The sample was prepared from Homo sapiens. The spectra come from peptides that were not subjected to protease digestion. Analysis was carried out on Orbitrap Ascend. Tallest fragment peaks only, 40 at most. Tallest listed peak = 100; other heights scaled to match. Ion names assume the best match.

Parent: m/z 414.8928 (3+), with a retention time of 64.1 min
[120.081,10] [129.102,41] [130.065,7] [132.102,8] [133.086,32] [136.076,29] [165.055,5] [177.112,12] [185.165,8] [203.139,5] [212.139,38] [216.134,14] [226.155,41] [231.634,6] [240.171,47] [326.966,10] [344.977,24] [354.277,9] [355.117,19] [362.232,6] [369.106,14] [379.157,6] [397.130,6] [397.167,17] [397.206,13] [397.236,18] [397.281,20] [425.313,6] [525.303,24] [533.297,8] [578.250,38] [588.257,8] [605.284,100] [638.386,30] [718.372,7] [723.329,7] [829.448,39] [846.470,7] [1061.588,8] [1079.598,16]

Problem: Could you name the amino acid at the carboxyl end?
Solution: Tyrosine, symbol Y.

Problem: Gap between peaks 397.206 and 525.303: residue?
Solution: The step is 128.097; lysine (K) has residue mass 128.095 and matches it.

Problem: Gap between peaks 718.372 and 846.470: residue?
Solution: Spacing 128.098 -> lysine (K), residue mass 128.095.

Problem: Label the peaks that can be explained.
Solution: y3 +SKY at 397.206 | y4 +K at 525.303 | y5 +I at 638.386 | b4 at 605.284 | b5 +I at 718.372 | b6 +K at 846.470 | b8 +SK at 1061.588 | b4-NH3 at 588.257 | immonium F at 120.081 | immonium Y at 136.076

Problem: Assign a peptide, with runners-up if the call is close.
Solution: RFWDIKSKY 99%